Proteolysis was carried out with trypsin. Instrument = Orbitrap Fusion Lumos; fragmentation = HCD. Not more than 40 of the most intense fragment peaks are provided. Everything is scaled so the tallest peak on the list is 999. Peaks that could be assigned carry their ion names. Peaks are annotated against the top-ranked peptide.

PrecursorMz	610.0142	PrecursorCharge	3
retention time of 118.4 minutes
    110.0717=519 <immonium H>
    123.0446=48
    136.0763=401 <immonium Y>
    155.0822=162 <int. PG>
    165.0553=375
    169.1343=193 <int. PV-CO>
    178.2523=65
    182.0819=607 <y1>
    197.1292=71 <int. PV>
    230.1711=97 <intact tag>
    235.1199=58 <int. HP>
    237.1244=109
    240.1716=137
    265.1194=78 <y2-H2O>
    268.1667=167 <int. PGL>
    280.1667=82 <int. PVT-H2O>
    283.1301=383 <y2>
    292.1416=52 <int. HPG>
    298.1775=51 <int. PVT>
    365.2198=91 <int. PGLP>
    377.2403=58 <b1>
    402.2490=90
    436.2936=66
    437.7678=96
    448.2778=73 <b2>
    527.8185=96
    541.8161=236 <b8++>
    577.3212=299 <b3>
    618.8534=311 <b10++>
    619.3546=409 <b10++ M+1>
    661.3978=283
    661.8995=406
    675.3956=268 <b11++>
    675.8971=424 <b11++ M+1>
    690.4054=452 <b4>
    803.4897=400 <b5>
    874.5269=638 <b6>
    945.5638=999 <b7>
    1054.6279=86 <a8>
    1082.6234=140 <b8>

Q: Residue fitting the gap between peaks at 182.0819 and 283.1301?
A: The residue mass of threonine (T) is 101.0477, which matches the gap of 101.0482.

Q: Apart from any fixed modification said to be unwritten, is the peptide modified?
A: Yes. Modification entry: a TMT 6/10/11-plex tag on the N-terminus.

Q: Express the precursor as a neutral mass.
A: In daltons, 1827.021, from (m/z − 1.00728) × 3.

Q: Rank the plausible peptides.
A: [TMT6plex]-FAELLAAHPGLPVTY
Confidence: 99%

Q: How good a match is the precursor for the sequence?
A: Taking 610.0117 as the calculated m/z, the error equals +4.0 ppm.

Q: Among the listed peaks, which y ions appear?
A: y1 and y2.